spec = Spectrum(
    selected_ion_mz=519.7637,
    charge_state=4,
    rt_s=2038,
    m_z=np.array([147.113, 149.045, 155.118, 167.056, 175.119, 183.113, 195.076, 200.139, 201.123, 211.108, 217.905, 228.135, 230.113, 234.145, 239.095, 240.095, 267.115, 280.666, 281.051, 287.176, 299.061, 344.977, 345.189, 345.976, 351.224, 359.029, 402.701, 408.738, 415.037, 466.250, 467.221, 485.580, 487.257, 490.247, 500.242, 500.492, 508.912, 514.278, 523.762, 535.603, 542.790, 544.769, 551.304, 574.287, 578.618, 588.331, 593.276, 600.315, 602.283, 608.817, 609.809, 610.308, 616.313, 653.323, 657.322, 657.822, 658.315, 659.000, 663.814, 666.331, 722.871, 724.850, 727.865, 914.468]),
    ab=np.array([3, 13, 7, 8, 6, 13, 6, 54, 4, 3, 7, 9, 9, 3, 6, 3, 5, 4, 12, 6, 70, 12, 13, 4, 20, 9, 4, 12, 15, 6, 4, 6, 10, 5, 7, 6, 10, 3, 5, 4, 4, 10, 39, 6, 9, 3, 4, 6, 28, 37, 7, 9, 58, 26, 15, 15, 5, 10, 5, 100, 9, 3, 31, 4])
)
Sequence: TQLERTEATLEDEQTRR
Estimated probability: 0.99
Mods: none; Monoisotopic mass: 2075.0243 Da; Matched intensity: 18%; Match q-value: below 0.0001; Organism: Mus musculus
Peak labels:
- y1 +R, 175.119
- y4++ +QTR, 280.666
- y5++ +E, 345.189
- y6++ +D, 402.701
- y7++ +E, 467.221
- y8++ +L, 523.762
- y9++ +T, 574.287
- y10++ +A, 609.809
- y12++ +TE, 724.850
- y13+++ +R, 535.603
- y14+++ +E, 578.618
- y15+++ +L, 616.313
- y16+++ +Q, 659.000
- b2 +TQ, 230.113
- y10++ iso1, 610.308

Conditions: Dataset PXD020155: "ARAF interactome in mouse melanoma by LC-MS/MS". The sample was obtained from Mus musculus. Sample details: strain: NRAS-mutated mouse melanoma cells; material: cultured melanoma cells; medium: HAM F-12 with 10% fetal bovine serum; extract: anti-ARAF immunoprecipitation, on-bead tryptic digest. enzyme=trypsin. Fragmentation was carried out by HCD, with Q Exactive HF-X as the instrument.